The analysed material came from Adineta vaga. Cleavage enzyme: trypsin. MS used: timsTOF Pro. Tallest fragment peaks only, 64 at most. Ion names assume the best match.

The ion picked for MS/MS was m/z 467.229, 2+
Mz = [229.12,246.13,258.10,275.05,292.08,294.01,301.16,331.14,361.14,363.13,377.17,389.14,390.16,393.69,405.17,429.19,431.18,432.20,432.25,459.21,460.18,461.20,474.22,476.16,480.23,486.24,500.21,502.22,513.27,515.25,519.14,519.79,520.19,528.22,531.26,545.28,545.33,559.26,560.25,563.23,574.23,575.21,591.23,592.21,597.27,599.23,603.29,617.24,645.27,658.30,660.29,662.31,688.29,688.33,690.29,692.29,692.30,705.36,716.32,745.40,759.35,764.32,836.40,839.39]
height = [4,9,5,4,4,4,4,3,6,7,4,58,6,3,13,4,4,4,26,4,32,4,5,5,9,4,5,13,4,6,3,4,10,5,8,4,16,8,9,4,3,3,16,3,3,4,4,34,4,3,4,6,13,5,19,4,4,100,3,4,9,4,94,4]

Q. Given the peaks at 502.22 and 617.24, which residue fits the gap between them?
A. The separation is 115.02, consistent with aspartate (D) at residue mass 115.03.

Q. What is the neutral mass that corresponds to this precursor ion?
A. By the relation M = (m/z − 1.00728) × 2, M is 932.443 Da.

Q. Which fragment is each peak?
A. 432.25 [y4], 545.33 [y5 +L], 705.36 [y6 +C(+57.02)], 836.40 [y7 +M], 502.22 [b4], 617.24 [b5 +D], 688.33 [y6-NH3], 599.23 [b5-H2O], 361.14 [a3], 474.22 [a4], 292.08 [internal MC(+57.02)], 520.19 [internal MC(+57.02)LD]

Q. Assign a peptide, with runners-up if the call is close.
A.
- PMC(+57.02)LDAVK | secure

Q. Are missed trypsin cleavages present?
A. No missed sites.

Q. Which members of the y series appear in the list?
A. y4, y5, y6 and y7.